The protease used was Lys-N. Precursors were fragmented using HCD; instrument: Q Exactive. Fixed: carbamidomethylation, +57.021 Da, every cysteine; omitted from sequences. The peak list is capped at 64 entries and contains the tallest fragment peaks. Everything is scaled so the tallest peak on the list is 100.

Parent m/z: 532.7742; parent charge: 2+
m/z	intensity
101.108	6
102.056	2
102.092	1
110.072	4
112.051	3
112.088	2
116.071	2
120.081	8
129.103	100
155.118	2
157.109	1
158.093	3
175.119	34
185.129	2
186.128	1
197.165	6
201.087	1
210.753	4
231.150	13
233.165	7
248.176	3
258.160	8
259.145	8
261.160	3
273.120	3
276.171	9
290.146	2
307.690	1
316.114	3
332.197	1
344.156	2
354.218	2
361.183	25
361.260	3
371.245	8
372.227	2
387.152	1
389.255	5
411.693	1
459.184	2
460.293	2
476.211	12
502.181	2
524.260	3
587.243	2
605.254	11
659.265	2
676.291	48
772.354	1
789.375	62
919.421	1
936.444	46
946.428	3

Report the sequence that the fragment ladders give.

Charge 2+ and m/z 532.7742 put the neutral mass of the precursor at 1063.534 Da.

y series, reading in from the C-terminus, initial value water plus a proton (19.018):
y1 175.119: +156.101 = R
y2 290.146: +115.027 = D
y3 361.183: +71.037 = A
y4 476.211: +115.028 = D
y5 605.254: +129.043 = E
y6 676.291: +71.037 = A
y7 789.375: +113.084 = L/I
y8 936.444: +147.069 = F
Step from the final y ion to the whole peptide (MH+): 128.10 = K

Stepping through the b ions from the N-terminus, beginning from a proton (1.007):
b2 276.171: +275.164 = maybe F + K; order not shown
b3 389.255: +113.084 = L/I
b4 460.293: +71.038 = A

Match = KFIAEDADR, mass (calc.) = 1063.530 Da. Note that the steps do not separate L from I.

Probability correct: 0.99
Marked peaks:
  101.108 a1
  102.056 imm. E
  112.088 imm. R-NH3
  120.081 imm. F
  157.109 y1-H2O
  158.093 y1-NH3
  175.119 y1
  185.129 internal IA
  201.087 internal AE
  233.165 internal FI-CO
  248.176 a2
  258.160 b2-H2O
  259.145 b2-NH3
  261.160 internal FI
  273.120 y2-NH3
  276.171 b2
  290.146 y2
  316.114 internal AED
  332.197 internal FIA
  344.156 y3-NH3
  361.183 y3
  361.260 a3
  371.245 b3-H2O
  372.227 b3-NH3
  387.152 internal AEDA
  389.255 b3
  459.184 y4-NH3
  460.293 b4
  476.211 y4
  524.260 precursor-NH3^2+
  587.243 y5-H2O
  605.254 y5
  659.265 y6-NH3
  676.291 y6
  772.354 y7-NH3
  789.375 y7
  919.421 y8-NH3
  936.444 y8